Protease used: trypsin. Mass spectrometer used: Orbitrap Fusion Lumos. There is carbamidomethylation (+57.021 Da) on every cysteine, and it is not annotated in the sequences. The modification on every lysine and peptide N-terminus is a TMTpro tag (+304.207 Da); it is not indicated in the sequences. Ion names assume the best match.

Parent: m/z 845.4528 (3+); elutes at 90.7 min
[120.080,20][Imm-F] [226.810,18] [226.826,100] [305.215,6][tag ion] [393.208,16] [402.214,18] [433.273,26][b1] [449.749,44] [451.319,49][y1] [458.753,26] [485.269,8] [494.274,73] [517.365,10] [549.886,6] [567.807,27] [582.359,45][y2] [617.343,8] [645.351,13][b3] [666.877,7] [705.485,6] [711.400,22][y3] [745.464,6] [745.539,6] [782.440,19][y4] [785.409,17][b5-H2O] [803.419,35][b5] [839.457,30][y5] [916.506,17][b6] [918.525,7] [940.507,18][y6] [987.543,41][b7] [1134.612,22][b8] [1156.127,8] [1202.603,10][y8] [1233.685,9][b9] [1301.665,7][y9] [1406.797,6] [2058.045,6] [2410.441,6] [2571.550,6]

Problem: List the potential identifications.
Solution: {"QPDGTIAFVVDFTGAEMK": "near certain"}

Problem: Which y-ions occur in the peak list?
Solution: y1, y2, y3, y4, y5, y6, y8 and y9.

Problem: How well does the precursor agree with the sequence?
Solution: The error is -0.7 ppm relative to the theoretical m/z of 845.4534.